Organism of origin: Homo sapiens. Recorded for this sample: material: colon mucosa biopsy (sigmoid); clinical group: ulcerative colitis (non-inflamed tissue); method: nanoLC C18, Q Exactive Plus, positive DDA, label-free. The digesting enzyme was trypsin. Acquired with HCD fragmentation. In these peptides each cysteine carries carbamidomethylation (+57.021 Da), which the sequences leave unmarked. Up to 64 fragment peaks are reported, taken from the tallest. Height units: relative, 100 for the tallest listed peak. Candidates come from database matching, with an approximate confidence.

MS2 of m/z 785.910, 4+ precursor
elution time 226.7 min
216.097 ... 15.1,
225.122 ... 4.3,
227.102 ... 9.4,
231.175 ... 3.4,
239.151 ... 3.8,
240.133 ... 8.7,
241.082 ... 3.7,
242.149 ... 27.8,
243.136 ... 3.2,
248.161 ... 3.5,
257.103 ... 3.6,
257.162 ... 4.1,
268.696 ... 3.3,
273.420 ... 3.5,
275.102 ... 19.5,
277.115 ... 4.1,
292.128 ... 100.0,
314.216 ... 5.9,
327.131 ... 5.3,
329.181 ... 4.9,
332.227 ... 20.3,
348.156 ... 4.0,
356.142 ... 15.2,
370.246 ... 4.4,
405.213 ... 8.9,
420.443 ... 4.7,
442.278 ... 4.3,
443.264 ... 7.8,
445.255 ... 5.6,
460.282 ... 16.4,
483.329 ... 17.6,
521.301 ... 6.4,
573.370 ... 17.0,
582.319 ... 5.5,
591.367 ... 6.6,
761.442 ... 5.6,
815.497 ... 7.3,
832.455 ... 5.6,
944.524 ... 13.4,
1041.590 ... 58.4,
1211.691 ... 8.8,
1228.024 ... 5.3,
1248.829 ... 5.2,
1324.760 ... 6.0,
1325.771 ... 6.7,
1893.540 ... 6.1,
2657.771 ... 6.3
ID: YQLQSQENFEAFMKAIGLPEELIQKGK with an M+1 precursor
ID confidence: 90%
Chemical formula: C142H223N35O43S
Share of listed intensity explained: 79%
Bonds covered: 10 of 26
From protein: Fatty acid-binding protein, liver (FABP1, P07148)
Neutral mass: 3139.611 Da (M+1 peak)
Order not fixed by the main ion series: Y1-Q2, Q4-A15, G17-L18, E21-L22, K25-K27
Peak labels:
  332.227 y_3 +KGK
  460.282 y_4 +Q
  573.370 y_5 +I
  815.497 y_7 +EL
  944.524 y_8 +E
  1041.590 y_9 +P
  521.301 y_9++
  1211.691 y_11 +GL
  1324.760 y_12 +I
  292.128 b_2 +YQ
  405.213 b_3 +L
  314.216 y_3-H2O
  442.278 y_4-H2O
  443.264 y_4-NH3
  275.102 b_2-NH3
  216.097 QS internal
  227.102 PE internal
  242.149 QL internal
  257.162 QK internal
  277.115 FE internal
  329.181 LQS internal
  348.156 FEA internal
  356.142 PEE internal
  483.329 LIQK internal
  1325.771 y_12 13C